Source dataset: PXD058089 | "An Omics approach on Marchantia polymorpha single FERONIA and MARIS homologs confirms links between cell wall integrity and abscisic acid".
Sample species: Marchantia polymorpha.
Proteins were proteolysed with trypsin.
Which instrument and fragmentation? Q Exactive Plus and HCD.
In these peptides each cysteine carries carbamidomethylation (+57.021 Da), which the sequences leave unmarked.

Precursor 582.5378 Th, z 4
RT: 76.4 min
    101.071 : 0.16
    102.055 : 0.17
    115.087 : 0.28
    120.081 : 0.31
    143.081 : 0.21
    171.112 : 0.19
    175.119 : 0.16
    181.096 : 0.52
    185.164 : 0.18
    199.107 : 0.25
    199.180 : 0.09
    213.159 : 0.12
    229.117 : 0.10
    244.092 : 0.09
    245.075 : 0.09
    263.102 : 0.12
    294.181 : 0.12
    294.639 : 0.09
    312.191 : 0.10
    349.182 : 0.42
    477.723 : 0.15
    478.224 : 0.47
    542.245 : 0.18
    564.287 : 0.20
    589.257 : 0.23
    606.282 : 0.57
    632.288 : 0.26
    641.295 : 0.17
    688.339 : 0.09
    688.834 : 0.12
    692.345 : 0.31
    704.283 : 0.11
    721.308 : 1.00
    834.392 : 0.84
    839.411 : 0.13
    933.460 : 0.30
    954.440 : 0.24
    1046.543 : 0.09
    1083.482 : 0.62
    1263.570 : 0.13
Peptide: AAGAHGVQFDEPTLVLDQESSR (confidence 99%)
Precursor mass error: +1.3 ppm
Intensity explained: 98%
Stretches of unproven order: G3-V7, P12-T13
Peaks accounted for:
mz,ion
101.071,imm(Q)
102.055,imm(E)
115.087,a2
120.081,imm(F)
143.081,b2
171.112,PT-CO internal
175.119,y1
181.096,PT-H2O internal
185.164,LV-CO internal
199.107,PT internal
213.159,LV internal
229.117,LD internal
244.092,DQ internal
245.075,DE internal
263.102,FD internal
294.181,PTL-H2O internal
294.639,y5-H2O(2+)
312.191,PTL internal
349.182,y3
477.723,b10(2+)
478.224,y4
542.245,b11(2+)
564.287,b7
589.257,y5-NH3
606.282,y5
632.288,b13-H2O(2+)
641.295,b13(2+)
688.834,b14-H2O(2+)
692.345,b8
704.283,y6-NH3
721.308,y6
834.392,y7
839.411,b9
933.460,y8
954.440,b10
1046.543,y9
1083.482,b11
1263.570,b13-H2O